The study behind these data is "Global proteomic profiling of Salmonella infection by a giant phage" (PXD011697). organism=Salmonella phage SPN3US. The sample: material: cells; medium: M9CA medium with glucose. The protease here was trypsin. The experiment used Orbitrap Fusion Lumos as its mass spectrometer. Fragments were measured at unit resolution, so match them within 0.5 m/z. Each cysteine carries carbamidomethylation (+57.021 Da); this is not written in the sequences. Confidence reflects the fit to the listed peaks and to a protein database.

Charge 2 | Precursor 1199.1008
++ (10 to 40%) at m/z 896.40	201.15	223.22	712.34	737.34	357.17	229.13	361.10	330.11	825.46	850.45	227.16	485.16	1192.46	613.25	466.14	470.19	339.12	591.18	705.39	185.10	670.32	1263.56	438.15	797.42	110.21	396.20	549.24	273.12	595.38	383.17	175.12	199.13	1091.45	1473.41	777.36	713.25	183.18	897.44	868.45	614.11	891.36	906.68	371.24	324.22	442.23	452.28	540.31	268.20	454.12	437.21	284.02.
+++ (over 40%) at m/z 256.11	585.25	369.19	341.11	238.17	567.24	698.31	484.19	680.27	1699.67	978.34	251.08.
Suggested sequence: DITPSALPEPIATLSNGETEWR
Probability correct: 0.99
Lower-ranked matches: none close
Intensity explained: 38% | Bonds covered: 13 of 21 | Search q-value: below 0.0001 | Source protein: Putative virion structural protein 13 (SPN3US_0146, G5DEN9) | Protein positions: 25-46 | Order not shown by the fragments: D1-I2, P4-A6, P8-E9, P10-I11, N16-E18, T19-E20
Peak annotations: y1 +R = 175.12, y2 +W = 361.10, y4 +TE = 591.18, y7 +NGE = 891.36, y8 +S = 978.34, y9 +L = 1091.45, y10 +T = 1192.46, y11 +A = 1263.56, y13^2 +PI = 737.34, y15 +PE = 1699.67, y15^2 = 850.45, b2 +DI = 229.13, b3 +T = 330.11, b6 +PSA = 585.25, b7 +L = 698.31, b6-H2O = 567.24, b7-H2O = 680.27, a2 = 201.15, a7 = 670.32, a9 = 896.40, b8-H2O or y6 = 777.36